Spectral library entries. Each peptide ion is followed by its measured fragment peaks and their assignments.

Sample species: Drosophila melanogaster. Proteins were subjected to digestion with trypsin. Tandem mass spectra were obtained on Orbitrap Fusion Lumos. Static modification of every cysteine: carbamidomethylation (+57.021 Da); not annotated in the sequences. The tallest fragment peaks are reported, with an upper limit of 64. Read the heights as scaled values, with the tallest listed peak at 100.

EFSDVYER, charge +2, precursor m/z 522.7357
120.079 <14>[F immonium]  129.101 <2>
175.068 <2>  175.116 <12>[y1]
185.162 <2>  197.126 <2>
203.064 <6>[int SD]  207.111 <4>[int FS-CO]
213.158 <2>  215.138 <2>
231.110 <29>  235.108 <3>[int FS]
249.067 <2>  249.121 <28>[a2]
259.105 <11>[b2-H2O]  272.184 <6>
277.114 <3>[b2]  284.044 <2>
286.149 <2>[y2-H2O]  300.061 <4>
302.056 <4>  302.132 <2>[int SDV]
304.159 <12>[y2]  310.210 <2>
328.129 <3>  346.138 <9>[b3-H2O]
371.169 <2>  384.674 <2>[y6++]
397.147 <6>  415.157 <3>
418.030 <4>  432.194 <2>
443.153 <12>  449.215 <3>[y3-H2O]
450.194 <3>[y3-NH3]  459.261 <3>
461.165 <18>[b4-H2O]  467.223 <78>[y3]
477.201 <3>  496.204 <2>
501.272 <5>  504.245 <2>
514.233 <3>  516.953 <3>
532.241 <4>  560.236 <3>[b5-H2O]
565.076 <2>  566.291 <50>[y4]
572.290 <3>  601.108 <7>
663.311 <4>[y5-H2O]  680.325 <3>
681.317 <41>[y5]  691.325 <3>
719.370 <6>  727.858 <4>
750.351 <5>[y6-H2O]  768.352 <100>[y6]
768.667 <4>  802.368 <4>
809.361 <6>  832.436 <6>
896.394 <7>  915.422 <7>[y7]
Certainty: high, 99%